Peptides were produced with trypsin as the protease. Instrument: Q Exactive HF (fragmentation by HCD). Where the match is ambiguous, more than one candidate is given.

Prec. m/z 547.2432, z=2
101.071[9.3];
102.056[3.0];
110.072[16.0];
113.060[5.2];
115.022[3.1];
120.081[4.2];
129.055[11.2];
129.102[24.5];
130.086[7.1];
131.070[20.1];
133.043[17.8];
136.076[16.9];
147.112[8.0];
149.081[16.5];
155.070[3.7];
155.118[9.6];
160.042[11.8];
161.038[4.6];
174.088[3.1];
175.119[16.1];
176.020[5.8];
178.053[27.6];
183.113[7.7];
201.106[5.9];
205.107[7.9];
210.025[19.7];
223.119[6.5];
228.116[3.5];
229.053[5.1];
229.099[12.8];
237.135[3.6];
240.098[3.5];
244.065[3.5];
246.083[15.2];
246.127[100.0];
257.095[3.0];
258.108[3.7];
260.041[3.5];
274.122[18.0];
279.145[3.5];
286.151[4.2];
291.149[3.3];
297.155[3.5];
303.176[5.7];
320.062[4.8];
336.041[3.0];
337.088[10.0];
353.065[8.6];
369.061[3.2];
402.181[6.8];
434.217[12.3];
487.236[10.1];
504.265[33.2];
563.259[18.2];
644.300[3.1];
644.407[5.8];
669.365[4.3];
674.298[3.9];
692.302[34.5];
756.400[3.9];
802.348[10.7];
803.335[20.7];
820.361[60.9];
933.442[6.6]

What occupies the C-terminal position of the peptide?
That is arginine (R).

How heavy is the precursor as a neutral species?
Using (m/z − 1.00728) × 2, the mass is 1092.472 Da.

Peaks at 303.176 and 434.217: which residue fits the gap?
The match is methionine (M): gap 131.041, residue mass 131.040.

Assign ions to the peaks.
{"101.071": "imm Q", "102.056": "imm E", "133.043": "a1", "175.119": "y1", "240.098": "internal-QE-H2O", "246.127": "a2", "258.108": "internal-QE", "274.122": "b2", "286.151": "y2-NH3", "303.176": "y2", "402.181": "b3", "434.217": "y3", "563.259": "y4", "674.298": "y5-H2O", "692.302": "y5", "802.348": "y6-H2O", "803.335": "y6-NH3", "820.361": "y6", "933.442": "y7"}

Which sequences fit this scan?
* C[Carbamidomethyl]LQEEMQR	99%

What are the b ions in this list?
b2 and b3.

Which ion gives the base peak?
Peak m/z 246.127 -> a2: the first 2 residues (CL), charge 1+, minus CO.

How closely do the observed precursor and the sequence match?
The error is +2.4 ppm relative to the theoretical m/z of 547.2419.